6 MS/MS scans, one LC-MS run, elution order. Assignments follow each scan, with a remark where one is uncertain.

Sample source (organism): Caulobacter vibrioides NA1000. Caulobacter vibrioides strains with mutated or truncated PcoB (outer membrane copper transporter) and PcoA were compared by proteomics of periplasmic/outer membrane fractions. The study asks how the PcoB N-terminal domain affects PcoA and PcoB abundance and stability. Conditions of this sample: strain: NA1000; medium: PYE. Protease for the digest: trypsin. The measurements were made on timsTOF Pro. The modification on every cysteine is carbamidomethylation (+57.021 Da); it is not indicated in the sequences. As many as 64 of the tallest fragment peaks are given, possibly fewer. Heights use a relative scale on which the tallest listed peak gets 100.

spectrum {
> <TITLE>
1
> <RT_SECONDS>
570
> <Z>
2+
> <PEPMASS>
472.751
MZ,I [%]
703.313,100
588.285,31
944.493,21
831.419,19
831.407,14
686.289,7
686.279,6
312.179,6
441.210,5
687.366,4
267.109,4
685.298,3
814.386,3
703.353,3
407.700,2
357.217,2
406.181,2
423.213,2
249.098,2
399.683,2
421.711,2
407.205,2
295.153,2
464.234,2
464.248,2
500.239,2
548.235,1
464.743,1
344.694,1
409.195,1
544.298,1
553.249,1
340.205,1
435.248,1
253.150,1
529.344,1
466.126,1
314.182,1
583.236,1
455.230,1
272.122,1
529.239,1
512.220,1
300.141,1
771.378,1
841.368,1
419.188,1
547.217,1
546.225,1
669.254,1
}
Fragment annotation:
mz,ion
312.18,y_2 +HR
588.29,y_4 +FE
703.31,y_5 +D
831.41,y_6 +K
357.22,b_3 +LKD
295.15,y_2-NH3
423.21,y_3-H2O
685.30,y_5-H2O
686.29,y_5-NH3
814.39,y_6-NH3
407.21,y_6-H2O^2
407.70,y_6-NH3^2
464.23,precursor-NH3^2
944.49,precursor
249.10,internal EH-H2O
267.11,internal EH
Interpretation: LKDFEHR, 98%
Chemical formula: C42H65N13O12; Bonds covered: 4 of 6; Organism: Caulobacter vibrioides

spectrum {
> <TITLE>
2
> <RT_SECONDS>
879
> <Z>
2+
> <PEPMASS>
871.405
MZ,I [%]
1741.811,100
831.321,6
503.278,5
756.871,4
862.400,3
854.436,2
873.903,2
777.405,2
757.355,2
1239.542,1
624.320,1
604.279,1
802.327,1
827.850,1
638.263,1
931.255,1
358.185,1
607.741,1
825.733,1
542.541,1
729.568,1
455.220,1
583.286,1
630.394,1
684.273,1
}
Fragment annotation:
mz,ion
503.28,y_5
756.87,y_13^2
1239.54,b_10
862.40,precursor-H2O^2
1741.81,precursor
Interpretation: NDWNETHVKDPTTGK, 60%

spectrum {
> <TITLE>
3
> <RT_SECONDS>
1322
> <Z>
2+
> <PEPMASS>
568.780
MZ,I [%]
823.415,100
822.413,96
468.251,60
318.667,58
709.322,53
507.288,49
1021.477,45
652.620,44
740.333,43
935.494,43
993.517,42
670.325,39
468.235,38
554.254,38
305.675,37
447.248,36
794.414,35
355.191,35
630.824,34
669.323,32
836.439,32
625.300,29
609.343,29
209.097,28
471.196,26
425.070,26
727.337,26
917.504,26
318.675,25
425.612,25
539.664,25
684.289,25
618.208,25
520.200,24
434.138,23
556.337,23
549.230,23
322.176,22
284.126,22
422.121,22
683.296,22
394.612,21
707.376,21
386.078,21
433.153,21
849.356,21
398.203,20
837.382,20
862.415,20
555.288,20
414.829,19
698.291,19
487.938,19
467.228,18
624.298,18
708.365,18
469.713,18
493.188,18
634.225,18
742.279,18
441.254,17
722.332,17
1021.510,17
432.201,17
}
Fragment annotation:
mz,ion
669.32,y_6
284.13,b_3 +GEP
468.25,b_5 +IA
822.41,b_8 +PQE
1021.51,b_10 +AQ
554.25,y_5-H2O
836.44,y_8-NH3
794.41,a_8
993.52,a_10
823.42,b_8+i
Interpretation: GEPIAPQEAQP, 90%
Chemical formula: C49H77N13O18; Bonds covered: 4 of 10; Organism: Caulobacter vibrioides

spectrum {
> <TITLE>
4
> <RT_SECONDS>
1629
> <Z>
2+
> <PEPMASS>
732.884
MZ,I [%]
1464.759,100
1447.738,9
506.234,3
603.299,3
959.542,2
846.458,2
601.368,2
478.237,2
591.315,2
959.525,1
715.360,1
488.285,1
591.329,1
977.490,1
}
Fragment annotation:
mz,ion
488.29,y_4
601.37,y_5 +L
846.46,y_7 +NM
959.54,y_8 +L
506.23,b_4
977.49,b_8
603.30,b_10^2 +NN
715.36,b_6-H2O
Interpretation: (pyro)-QKEHLNMLNNLK, 90%
Chemical formula: C63H105N19O19S; Bonds covered: 5 of 11; Organism: Caulobacter vibrioides

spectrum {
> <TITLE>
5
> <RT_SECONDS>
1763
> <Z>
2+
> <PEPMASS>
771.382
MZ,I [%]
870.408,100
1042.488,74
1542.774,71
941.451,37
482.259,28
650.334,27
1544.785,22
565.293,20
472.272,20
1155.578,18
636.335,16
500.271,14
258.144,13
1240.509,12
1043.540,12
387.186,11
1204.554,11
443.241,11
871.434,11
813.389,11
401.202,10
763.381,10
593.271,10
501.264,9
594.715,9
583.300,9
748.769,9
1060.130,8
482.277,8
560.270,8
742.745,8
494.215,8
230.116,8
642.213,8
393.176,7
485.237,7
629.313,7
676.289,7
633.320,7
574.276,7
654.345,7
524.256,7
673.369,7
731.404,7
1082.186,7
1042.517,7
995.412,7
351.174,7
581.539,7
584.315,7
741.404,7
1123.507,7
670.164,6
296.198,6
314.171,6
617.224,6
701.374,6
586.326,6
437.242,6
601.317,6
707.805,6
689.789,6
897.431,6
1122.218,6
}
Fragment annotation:
mz,ion
650.33,y_6
813.39,y_7 +Y
870.41,y_8 +G
941.45,y_9 +A
1042.49,y_10 +T
1155.58,y_11 +I
387.19,b_4
500.27,b_5 +I
601.32,b_6 +T
482.26,b_5-H2O
583.30,b_6-H2O
654.35,b_7-H2O
258.14,a_3
472.27,a_5
393.18,internal TAGY
401.20,internal GETI
Interpretation: VGETITAGYAMATTR, 90%
Chemical formula: C65H108N18O23S; Bonds covered: 6 of 14; Organism: Caulobacter vibrioides

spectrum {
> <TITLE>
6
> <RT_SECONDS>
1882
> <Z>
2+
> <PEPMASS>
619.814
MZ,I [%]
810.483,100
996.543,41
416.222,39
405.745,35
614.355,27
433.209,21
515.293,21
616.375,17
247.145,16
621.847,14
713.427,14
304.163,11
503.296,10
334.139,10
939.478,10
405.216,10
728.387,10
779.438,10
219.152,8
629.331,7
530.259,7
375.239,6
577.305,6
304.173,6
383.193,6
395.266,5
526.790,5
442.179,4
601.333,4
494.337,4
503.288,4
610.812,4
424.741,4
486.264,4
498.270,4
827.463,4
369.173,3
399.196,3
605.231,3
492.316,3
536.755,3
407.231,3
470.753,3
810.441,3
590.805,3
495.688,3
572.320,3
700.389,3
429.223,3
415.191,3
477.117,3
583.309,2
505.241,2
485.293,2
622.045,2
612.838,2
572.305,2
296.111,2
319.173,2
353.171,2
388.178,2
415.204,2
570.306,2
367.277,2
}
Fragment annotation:
mz,ion
375.24,y_3 +VTR
503.30,y_4 +Q
616.38,y_5 +L
779.44,y_6 +Y
939.48,y_7 +C
526.79,y_8^2 +L
485.29,y_4-H2O
486.26,y_4-NH3
442.18,b_4-H2O
605.23,b_5-H2O
610.81,precursor-H2O^2
Interpretation: EGLCYLQVTR, 90%
Chemical formula: C53H87N15O17S; Bonds covered: 6 of 9; Organism: Caulobacter vibrioides